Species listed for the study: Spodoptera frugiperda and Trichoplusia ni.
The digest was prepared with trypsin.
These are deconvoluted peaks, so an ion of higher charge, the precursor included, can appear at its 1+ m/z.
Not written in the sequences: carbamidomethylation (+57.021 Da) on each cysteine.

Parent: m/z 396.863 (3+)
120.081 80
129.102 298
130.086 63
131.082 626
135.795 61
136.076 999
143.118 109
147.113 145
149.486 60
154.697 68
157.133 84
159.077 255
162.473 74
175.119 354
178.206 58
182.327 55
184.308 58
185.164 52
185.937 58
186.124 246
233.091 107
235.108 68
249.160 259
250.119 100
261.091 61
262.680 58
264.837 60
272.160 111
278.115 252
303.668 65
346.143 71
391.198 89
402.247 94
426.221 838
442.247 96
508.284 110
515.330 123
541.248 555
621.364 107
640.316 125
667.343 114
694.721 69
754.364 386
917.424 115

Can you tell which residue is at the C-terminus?
R, arginine.

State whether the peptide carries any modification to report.
Negative.

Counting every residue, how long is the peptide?
Peptide length = 11 residues.

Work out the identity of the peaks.
| m/z | ion |
|---|---|
| 175.119 | y(1)+ +R |
| 426.221 | y(4)+ +GGH |
| 541.248 | y(5)+ +D |
| 640.316 | y(6)+ +V |
| 754.364 | y(7)+ +N |
| 917.424 | y(8)+ +Y |
| 159.077 | b(2)+ +SA |
| 272.160 | b(3)+ +L |
| 131.082 | a(2)+ |
| 250.119 | int. YN-CO |
| 278.115 | int. YN |
| 391.198 | int. LYN |
| 136.076 | immonium Y |

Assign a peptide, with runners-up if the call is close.
SALYNVDGGHR, probability 0.99

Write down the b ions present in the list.
b2 and b3.

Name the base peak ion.
That's immonium Y at m/z 136.076, in other words the immonium ion of tyrosine.

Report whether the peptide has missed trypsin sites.
It has none.

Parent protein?
Prohibitin (LOC118273084, A0A2H1WLF0, Spodoptera frugiperda), residues 25 to 35; the same sequence is also encoded elsewhere (other genes: 1).